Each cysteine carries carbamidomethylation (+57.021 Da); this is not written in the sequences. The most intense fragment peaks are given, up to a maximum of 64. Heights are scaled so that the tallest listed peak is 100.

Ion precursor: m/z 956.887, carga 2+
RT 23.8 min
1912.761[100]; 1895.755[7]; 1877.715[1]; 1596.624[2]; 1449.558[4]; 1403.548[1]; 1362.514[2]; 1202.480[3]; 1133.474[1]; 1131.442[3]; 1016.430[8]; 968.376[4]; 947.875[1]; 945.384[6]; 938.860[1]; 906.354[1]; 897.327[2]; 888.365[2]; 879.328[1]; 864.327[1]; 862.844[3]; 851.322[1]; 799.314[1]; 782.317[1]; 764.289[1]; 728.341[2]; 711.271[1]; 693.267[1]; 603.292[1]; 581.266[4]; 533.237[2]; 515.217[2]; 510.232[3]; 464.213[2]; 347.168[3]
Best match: TSQFSCADAGCFAYGDR
Probability correct: 99%
Next best: n/a
Mods: only the fixed ones
Calculated mass: 1911.7516 Da
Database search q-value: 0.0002
Specificity: one end was not made by the enzyme
Order not fixed by the main ion series: G15-R17
Annotation:
| m/z | ion |
|---|---|
| 347.168 | y3 |
| 464.213 | b4 |
| 510.232 | y4 |
| 533.237 | b5-18 |
| 581.266 | y5 |
| 693.267 | b6-18 |
| 711.271 | b6 |
| 728.341 | y6 |
| 764.289 | b7-18 |
| 782.317 | b7 |
| 862.844 | y15(2+) |
| 879.328 | b8-18 |
| 888.365 | y7 |
| 897.327 | b8 |
| 906.354 | y16(2+) |
| 945.384 | y8 |
| 947.875 | precursor-18(2+) |
| 968.376 | b9 |
| 1016.430 | y9 |
| 1131.442 | y10 |
| 1202.480 | y11 |
| 1362.514 | y12 |
| 1403.548 | b13 |
| 1449.558 | y13 |
| 1596.624 | y14 |
| 1912.761 | precursor |

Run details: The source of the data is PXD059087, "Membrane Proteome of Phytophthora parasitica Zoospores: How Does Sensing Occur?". The sample analysed here came from Phytophthora nicotianae. Sample conditions: material: zoospore cell body membrane fraction; time: zoospore stage; medium: V8 liquid medium, then 2% water agar for 7 days, zoospores released in water; extract: membrane-enriched (Mem-PER), SDS-PAGE gel band in-gel tryptic digest. Protease for the digest: trypsin. The peptides were measured on timsTOF Pro.